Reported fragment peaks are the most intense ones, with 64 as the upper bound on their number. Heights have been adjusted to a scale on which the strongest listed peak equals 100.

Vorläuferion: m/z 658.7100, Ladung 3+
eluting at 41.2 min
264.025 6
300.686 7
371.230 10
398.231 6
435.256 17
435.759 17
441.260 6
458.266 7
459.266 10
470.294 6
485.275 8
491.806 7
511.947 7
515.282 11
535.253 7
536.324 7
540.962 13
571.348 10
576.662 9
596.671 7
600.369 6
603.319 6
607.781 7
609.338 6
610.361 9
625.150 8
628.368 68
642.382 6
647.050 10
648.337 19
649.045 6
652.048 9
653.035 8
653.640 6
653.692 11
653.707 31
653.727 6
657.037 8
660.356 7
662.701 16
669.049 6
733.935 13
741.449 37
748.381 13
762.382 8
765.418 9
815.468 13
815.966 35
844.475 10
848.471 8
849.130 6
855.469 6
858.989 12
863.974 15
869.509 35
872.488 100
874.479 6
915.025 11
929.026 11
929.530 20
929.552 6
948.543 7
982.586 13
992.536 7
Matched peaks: y6 at 765.418, y8 at 992.536, b5 at 515.282, b6 at 628.368, b7 at 741.449, b7(2+) at 371.230, b8 at 869.509, b8(2+) at 435.256, b9 at 982.586, b9(2+) at 491.806, b13(2+) at 733.935, b14(2+) at 815.468, b15(2+) at 872.488, b16(2+) at 929.026, y6-NH3 at 748.381, b6-H2O at 610.361, b15-NH3(2+) at 863.974, a6 at 600.369, p-NH3(3+) at 653.035, internal NLKE at 485.275, internal KEYN at 535.253, b8(2+) 13C at 435.759, b16(2+) 13C at 929.530
Top candidate: AVKDTILQLNLKEYNLV (99%)
Modified residues: none; Elemental formula: C90H152N22O27; Monoisotopic mass: 1973.1197 Da; Precursor neutral mass: 1973.108 Da

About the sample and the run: The sample was prepared from Mus musculus. The study builds a DIA-MS peptidomics workflow for mouse plasma, using organ-derived peptides to make empirical spectral libraries. Peptide extracts from plasma and eleven organs were acquired by DDA and DIA, used to build libraries, and then applied to plasma DIA data. Experimental condition: material: hippocampus; extract: endogenous peptide extract. No enzymatic digestion preceded the measurement of these peptides. Mass spectrometer used: timsTOF HT.